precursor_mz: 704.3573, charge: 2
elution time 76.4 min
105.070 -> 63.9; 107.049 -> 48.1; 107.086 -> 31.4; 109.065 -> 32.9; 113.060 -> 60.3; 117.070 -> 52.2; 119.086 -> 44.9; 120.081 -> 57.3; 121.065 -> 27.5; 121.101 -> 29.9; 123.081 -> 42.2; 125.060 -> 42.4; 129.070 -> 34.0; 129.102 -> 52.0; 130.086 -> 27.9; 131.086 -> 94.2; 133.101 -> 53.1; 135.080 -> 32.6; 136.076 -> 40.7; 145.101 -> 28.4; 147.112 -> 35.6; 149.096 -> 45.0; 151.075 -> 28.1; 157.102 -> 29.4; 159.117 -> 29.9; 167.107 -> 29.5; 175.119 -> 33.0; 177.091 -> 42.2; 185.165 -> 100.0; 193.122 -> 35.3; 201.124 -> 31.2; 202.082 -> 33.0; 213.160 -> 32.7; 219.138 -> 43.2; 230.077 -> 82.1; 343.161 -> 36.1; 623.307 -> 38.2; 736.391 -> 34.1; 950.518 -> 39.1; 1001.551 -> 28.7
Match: NDLDTLLSM(ox)EIK (confidence 0.99)
Modifications: oxidation on M9 | Calculated mass: 1406.6963 Da | Intensity explained: 24% | Cleavages seen: 6 of 11 | Species: Homo sapiens | Neutral mass: 1406.700 Da | Stretches of unproven order: N1-D2, T5-L6, S8-I11
Peak labels: 147.112 is y1+, 623.307 is y5+, 736.391 is y6+, 950.518 is y8+, 230.077 is b2+, 343.161 is b3+, 129.102 is y1-H2O+, 130.086 is y1-NH3+, 1001.551 is y9-CH4SO+, 202.082 is a2+

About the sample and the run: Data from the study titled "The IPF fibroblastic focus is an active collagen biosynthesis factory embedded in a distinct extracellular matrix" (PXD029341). The sample comes from Homo sapiens. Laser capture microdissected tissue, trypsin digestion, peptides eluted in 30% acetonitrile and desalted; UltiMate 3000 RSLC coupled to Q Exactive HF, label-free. Experimental condition: material: lung tissue, laser capture microdissected; clinical group: non-fibrotic control. The enzyme used for digestion was trypsin. Setup: Q Exactive HF, HCD.